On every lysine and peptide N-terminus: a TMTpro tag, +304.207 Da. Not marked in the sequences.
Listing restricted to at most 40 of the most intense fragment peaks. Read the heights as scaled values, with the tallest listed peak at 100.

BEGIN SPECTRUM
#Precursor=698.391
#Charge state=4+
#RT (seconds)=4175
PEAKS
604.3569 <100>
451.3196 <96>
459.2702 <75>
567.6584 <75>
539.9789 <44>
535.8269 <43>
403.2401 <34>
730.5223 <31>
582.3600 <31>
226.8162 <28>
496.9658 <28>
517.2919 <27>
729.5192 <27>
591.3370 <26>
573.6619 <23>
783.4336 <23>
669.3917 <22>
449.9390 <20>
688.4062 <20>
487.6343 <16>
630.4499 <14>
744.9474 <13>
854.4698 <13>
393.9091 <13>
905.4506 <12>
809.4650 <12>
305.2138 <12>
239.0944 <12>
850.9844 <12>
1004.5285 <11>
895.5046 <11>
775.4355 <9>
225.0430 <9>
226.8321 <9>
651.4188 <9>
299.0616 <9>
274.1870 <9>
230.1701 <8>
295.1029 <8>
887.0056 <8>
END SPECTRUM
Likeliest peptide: AFKDHPAIETAFANSMK (prob. 99%)
PTMs: only the fixed ones | Backbone bonds with an ion: 12 of 16 | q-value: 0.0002 | Organism: Bdellovibrio bacteriovorus
Fragment matches:
305.2138 cleaved tag
403.2401 b5+++
451.3196 y1
459.2702 b7+++
496.9658 b8+++
535.8269 b4++
539.9789 b9+++
573.6619 b10+++
582.3600 y2
604.3569 b5++
669.3917 y3
688.4062 b7++
744.9474 b8++
783.4336 y4
809.4650 b9++
850.9844 b10-H2O++
854.4698 y5
895.5046 b11++

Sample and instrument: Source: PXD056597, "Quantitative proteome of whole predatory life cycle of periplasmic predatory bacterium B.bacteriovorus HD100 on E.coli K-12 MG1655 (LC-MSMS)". Taxon: Bdellovibrio bacteriovorus HD100. Sample conditions: strain: HD100 and K-12 MG1655; material: cell pellet; genotype: wild type; medium: Ca/HEPES buffer. Proteolysis was carried out with trypsin. MS/MS acquired on Orbitrap Fusion Lumos.